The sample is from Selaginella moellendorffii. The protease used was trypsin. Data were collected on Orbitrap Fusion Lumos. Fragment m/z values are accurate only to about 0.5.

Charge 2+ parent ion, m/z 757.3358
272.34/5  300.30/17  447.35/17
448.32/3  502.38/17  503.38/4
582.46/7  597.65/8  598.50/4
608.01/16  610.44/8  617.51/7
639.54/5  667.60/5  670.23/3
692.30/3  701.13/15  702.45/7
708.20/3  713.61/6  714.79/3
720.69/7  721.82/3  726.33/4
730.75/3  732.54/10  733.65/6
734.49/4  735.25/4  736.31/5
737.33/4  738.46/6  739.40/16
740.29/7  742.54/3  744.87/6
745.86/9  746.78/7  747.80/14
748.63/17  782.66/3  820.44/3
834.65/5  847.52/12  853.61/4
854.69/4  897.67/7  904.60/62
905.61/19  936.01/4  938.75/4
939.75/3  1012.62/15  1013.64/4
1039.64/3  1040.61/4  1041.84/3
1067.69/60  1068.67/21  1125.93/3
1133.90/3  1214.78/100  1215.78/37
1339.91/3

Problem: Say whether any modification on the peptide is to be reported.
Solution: No, nothing to report.

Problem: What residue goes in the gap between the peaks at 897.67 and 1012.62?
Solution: The gap amounts to 114.95; the matching residue is aspartate (D) at residue mass 115.03.

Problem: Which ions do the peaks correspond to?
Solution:
- a2, 272.34
- b2, 300.30
- b3, 447.35
- b3 isotope, 448.32
- y4, 502.38
- y4 isotope, 503.38
- a4, 582.46
- y10++, 608.01
- b4, 610.44
- y5, 617.51
- a5, 639.54
- b5, 667.60
- y11++, 701.13
- y6, 732.54
- y6 isotope, 733.65
- precursor-H2O++, 748.63
- b6, 782.66
- y7, 847.52
- b7, 897.67
- y8, 904.60
- y8 isotope, 905.61
- b8, 1012.62
- b8 isotope, 1013.64
- y9, 1067.69
- y9 isotope, 1068.67
- y10, 1214.78
- y10 isotope, 1215.78
- b11, 1339.91

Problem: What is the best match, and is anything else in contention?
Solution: IWFYGDDDPTER
How sure: confident